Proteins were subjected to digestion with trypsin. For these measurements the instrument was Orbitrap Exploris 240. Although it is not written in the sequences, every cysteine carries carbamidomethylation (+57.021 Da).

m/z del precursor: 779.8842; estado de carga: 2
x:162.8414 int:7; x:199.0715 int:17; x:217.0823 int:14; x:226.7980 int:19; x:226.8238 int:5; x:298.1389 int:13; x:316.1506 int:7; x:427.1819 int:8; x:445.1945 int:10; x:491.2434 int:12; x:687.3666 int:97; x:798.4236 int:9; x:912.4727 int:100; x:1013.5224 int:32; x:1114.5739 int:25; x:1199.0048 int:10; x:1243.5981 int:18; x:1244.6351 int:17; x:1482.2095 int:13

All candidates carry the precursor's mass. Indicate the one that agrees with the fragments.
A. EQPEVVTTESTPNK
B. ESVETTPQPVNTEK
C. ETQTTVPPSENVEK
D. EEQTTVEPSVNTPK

B, which is ESVETTPQPVNTEK. Matched b and y ions stand at 0 for A, 9 for B, 0 for C and 0 for D.

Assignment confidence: secure, 99%
Labelled peaks: [(199.0715, "b2-H2O"), (217.0823, "b2"), (298.1389, "b3-H2O"), (316.1506, "b3"), (427.1819, "b4-H2O"), (445.1945, "b4"), (491.2434, "y4"), (687.3666, "y6"), (912.4727, "y8"), (1013.5224, "y9"), (1114.5739, "y10"), (1243.5981, "y11")]